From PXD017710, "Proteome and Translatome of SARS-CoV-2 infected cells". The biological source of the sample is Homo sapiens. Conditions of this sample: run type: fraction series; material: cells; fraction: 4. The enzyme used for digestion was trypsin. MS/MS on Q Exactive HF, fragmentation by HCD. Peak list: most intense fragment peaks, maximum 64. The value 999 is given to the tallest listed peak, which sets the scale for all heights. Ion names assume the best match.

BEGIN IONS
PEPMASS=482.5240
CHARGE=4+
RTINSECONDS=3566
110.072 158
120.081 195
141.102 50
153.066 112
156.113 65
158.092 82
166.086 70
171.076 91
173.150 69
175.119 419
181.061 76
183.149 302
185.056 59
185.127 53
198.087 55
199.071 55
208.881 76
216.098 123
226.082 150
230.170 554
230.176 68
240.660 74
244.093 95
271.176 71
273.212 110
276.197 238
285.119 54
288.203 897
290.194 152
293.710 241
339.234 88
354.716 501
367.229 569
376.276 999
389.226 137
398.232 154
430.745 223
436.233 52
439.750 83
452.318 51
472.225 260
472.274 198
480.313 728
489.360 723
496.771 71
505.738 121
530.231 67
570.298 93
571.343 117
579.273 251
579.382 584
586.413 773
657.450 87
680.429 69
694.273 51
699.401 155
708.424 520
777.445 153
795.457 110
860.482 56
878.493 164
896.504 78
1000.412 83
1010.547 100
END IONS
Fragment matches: 110.072: immonium H, 198.087: int(TN-H2O), 216.098: int(TN), 226.082: int(NE-H2O), 230.170: intact tag, 240.660: b2^2, 244.093: int(NE), 290.194: b3^2, 293.710: y3^2, 339.234: a1, 354.716: b4^2, 367.229: b1, 376.276: y1, 389.226: b5-H2O^2, 398.232: b5^2, 439.750: b6-H2O^2, 452.318: a2, 480.313: b2, 489.360: y2, 496.771: b7-H2O^2, 570.298: b8^2, 579.382: b3, 586.413: y3, 657.450: y4, 680.429: a4, 708.424: b4, 777.445: b5-H2O, 795.457: b5, 878.493: b6-H2O, 896.504: b6, 1010.547: b7
Top candidate: [TMT6plex]-HLVESTNEMAPLK[TMT6plex]
ID confidence: near certain
PTMs: a TMT 6/10/11-plex tag on the N-terminus and a TMT 6/10/11-plex tag on K13
Formula: C79[13C]8H145N19[15N]2O25S
Calculated monoisotopic mass: 1926.0650 Da
Mass error: +1.0 ppm
Cleavages seen: 12 of 12
Source protein: UDP-glucose:glycoprotein glucosyltransferase 1 (UGGT1, Q9NYU2)
Protein positions: 307-319
Observed mass: 1926.067 Da
Residues whose order the peaks leave open: none